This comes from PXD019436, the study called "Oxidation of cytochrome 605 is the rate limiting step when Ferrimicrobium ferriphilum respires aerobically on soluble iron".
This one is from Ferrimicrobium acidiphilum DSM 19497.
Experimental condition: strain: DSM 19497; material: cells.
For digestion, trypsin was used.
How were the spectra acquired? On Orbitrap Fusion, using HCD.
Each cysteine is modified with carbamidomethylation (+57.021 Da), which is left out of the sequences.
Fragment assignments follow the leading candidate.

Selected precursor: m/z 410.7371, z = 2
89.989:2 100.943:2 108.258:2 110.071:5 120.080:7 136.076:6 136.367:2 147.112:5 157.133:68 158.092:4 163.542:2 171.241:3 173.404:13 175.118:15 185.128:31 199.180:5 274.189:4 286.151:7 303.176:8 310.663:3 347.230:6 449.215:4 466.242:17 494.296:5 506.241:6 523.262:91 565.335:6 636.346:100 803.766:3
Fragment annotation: Imm-Y at 136.076; a2 at 157.133; y1-NH3 at 158.092; y1 at 175.118; b2 at 185.128; y3-NH3 at 286.151; y3 at 303.176; y4-NH3 at 449.215; y4 at 466.242; y5 at 523.262; y6 at 636.346
ID: ALLGYGAR (prob. 0.99)
Elemental formula: C37H61N11O10
Calculated monoisotopic mass: 819.4603 Da
Mass error: -0.8 ppm
Matched intensity: 81%
Backbone bonds with an ion: 5 of 7
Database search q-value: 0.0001
Neutral mass: 819.460 Da
Order not fixed by the main ion series: A1-L2, G6-A7